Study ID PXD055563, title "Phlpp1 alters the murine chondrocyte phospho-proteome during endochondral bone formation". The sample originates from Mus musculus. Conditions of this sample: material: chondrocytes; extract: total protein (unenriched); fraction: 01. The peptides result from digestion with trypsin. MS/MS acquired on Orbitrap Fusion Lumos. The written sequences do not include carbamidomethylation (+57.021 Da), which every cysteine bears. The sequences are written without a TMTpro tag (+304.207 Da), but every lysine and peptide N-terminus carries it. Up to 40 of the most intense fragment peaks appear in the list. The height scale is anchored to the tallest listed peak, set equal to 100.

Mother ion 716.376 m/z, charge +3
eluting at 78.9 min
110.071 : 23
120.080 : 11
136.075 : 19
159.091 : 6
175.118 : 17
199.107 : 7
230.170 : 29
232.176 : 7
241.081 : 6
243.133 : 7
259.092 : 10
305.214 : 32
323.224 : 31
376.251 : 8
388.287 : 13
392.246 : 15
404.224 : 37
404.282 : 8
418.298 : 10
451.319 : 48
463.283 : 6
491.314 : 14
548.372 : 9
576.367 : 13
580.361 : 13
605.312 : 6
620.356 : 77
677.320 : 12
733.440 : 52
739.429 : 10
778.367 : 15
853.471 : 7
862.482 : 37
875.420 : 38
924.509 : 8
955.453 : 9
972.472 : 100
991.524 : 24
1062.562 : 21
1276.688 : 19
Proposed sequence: SVELEEALPPTSADGTAR
P(correct): 99%
Mods: only the fixed ones
Elemental formula: C85[13C]7H152N22[15N]2O34
Intensity explained: 64%
Protein match: H1.10 linker histone (H1f10, A0A991ENW0)
Protein's organism: Mus musculus
Measured neutral mass: 2146.106 Da
Annotated peaks: y1+ +R (175.118) | y4+ +GTA (404.224) | y7+ +SAD (677.320) | y8+ +T (778.367) | y9+ +P (875.420) | y10+ +P (972.472) | b1+ +S (392.246) | b2+ +V (491.314) | b3+ +E (620.356) | b4+ +L (733.440) | b5+ +E (862.482) | b6+ +E (991.524) | b7+ +A (1062.562) | y10-NH3+ (955.453) | int. PT (199.107) | int. EE-H2O (241.081) | int. EL (243.133) | int. EE (259.092) | whole tag (305.214)